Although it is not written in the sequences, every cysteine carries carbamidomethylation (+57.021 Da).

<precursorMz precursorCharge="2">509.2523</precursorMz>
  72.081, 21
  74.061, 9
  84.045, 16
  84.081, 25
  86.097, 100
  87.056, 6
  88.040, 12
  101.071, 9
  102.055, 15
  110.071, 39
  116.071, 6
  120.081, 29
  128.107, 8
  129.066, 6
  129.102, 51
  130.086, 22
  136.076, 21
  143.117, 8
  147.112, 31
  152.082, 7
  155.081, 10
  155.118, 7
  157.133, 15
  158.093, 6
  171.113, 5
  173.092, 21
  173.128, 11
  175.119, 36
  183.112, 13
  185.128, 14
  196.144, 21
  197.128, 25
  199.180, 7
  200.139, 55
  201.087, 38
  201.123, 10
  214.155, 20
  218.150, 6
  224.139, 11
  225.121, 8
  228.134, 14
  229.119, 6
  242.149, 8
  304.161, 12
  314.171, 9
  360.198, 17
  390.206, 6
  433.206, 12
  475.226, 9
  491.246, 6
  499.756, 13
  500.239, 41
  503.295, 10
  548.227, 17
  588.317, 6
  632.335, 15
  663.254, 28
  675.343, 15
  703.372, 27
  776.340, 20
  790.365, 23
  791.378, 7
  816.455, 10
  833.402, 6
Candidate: NLDSLDQGR (0.99)
Intensity explained: 33%; Stretches of unproven order: N1-L2, Q7-G8
Assignments:
  175.119 y1
  360.198 y3
  475.226 y4
  588.317 y5
  675.343 y6
  790.365 y7
  228.134 b2
  158.093 y1-NH3
  87.056 a1
  200.139 a2
  500.239 parent-H2O^2+
  84.045 Q-NH3 immonium
  86.097 L/I immonium
  88.040 D immonium
  101.071 Q immonium

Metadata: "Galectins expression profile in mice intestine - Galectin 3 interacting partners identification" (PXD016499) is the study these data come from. The sample is from Mus musculus. Digestion was done with trypsin. Fragmentation = HCD.